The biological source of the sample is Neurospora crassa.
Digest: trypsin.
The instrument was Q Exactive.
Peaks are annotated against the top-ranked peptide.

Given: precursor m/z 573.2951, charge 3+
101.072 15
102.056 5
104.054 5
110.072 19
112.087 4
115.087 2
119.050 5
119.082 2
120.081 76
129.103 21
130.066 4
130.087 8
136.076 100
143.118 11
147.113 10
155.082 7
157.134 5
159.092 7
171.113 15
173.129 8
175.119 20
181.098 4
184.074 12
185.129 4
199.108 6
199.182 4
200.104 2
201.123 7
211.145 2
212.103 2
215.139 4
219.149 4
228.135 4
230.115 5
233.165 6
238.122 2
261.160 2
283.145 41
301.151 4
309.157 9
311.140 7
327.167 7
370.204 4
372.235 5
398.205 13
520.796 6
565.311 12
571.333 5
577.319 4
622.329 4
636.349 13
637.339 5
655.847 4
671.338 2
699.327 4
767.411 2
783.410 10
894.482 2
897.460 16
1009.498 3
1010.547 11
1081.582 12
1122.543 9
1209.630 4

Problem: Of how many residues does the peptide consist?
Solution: It contains 14 residues.

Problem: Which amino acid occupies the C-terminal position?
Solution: That is lysine (K).

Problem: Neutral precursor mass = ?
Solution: The value is 1716.863 Da, the product of (m/z − 1.00728) and 3.

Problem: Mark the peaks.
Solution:
Y immonium 136.076
F immonium 120.081
a2 283.145
y1-H2O 129.103
y7 897.460
int PT-CO 171.113
Q immonium 101.072
y5 636.349
int PTQA 398.205
y9 1081.582
y4 565.311
y8 1010.547
y1 147.113
y6 783.410
int PTQ-H2O 309.157
y1-NH3 130.087
b2 311.140
int PTQ 327.167
int PT 199.108
int TQ 230.115
int AL-CO 157.134
int TQA 301.151
int PT-H2O 181.098
int LN 228.135
y10 1209.630
int AL 185.129
y11(2+) 655.847
R-NH3 immonium 112.087
int QA 200.104
int TQ-H2O 212.103

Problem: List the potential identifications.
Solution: YFPTQALNFAFRDK
How sure: 0.99